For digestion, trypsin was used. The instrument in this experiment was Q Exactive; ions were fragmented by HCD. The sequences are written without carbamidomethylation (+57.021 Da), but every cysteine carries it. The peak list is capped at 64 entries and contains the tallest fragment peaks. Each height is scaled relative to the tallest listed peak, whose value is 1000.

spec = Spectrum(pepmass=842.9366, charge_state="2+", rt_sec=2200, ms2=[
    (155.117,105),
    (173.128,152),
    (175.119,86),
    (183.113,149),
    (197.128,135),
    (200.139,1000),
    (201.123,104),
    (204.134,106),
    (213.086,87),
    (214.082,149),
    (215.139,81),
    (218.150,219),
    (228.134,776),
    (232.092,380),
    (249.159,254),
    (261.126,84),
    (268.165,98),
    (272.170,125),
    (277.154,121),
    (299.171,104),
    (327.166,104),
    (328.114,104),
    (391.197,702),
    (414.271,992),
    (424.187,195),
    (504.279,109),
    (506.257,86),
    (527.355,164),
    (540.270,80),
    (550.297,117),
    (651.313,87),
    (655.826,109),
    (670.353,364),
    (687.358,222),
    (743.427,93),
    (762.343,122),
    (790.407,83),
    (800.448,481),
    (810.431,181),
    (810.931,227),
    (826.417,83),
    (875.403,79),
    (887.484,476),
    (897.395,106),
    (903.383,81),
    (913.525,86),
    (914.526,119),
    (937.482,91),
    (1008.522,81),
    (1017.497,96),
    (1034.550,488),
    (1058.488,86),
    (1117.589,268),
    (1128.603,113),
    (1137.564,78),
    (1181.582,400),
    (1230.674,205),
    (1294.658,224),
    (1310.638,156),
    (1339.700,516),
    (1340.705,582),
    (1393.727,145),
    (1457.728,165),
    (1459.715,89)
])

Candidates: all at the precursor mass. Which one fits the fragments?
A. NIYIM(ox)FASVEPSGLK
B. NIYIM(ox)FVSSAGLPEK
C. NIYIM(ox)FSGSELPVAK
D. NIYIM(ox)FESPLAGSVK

C = NIYIM(ox)FSGSELPVAK. Tally of matched b and y ions: 9 for A, 9 for B, 14 for C and 9 for D.

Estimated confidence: 99%
Fragment annotation:
m/z 197.128: int PV
m/z 200.139: a2
m/z 201.123: y2-NH3
m/z 214.082: int SGS-H2O
m/z 218.150: y2
m/z 228.134: b2
m/z 232.092: int SGS
m/z 249.159: int IY-CO
m/z 261.126: int IM(ox)
m/z 268.165: int PVA
m/z 277.154: int IY
m/z 391.197: b3
m/z 414.271: y4
m/z 424.187: int YIM(ox)
m/z 504.279: b4
m/z 527.355: y5
m/z 651.313: b5
m/z 743.427: y7
m/z 800.448: y8
m/z 810.931: prec-CH4SO++
m/z 887.484: y9
m/z 1034.550: y10
m/z 1117.589: y11-CH4SO
m/z 1181.582: y11
m/z 1230.674: y12-CH4SO
m/z 1294.658: y12
m/z 1393.727: y13-CH4SO
m/z 1457.728: y13